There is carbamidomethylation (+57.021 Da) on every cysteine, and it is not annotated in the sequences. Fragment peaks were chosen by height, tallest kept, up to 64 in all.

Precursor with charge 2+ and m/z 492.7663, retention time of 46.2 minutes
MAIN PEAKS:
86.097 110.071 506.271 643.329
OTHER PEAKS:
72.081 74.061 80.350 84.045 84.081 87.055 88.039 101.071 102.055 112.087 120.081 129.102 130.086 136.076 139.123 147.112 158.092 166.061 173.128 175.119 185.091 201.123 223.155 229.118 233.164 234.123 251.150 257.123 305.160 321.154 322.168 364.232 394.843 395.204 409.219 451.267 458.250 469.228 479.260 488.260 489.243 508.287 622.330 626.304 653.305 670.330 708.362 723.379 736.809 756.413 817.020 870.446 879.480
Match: DLLHPSFR
Assignment confidence: very strong
Mods: none; Molecular formula: C45H69N13O12; Monoisotopic mass: 983.5189 Da; Precursor error: -0.8 ppm; Matched intensity: 77%; Bonds covered: 5 of 7; From protein: Putative 40s ribosomal protein S27 (G4VN01); Location: 6-13; Organism: Schistosoma mansoni
Marked peaks: 506.27 y4, 110.07 Imm-H, 86.10 Imm-L/I, 643.33 y5, 201.12 a2, 756.41 y6, 229.12 b2, 120.08 Imm-F, 175.12 y1, 489.24 y4-NH3, 251.15 internal LH, 409.22 y3, 488.26 y4-H2O, 451.27 a4, 223.16 internal LH-CO, 305.16 y2-NH3, 322.17 y5++, 158.09 y1-NH3, 479.26 b4, 626.30 y5-NH3, 364.23 internal LLH, 112.09 Imm-R-NH3, 88.04 a1, 185.09 internal PS
Likely interfering peptide: IFTNLYGR/2 at m/z 492.27, with 395.20 y3, 508.29 y4, 622.33 y5, 723.38 y6, 870.45 y7

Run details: The specimen is from Schistosoma mansoni. Sample details: material: esophageal fragment of adult worm; time: adult, 45 days after mouse infection. Peptides were produced with trypsin as the protease. Spectra were acquired on Q Exactive HF.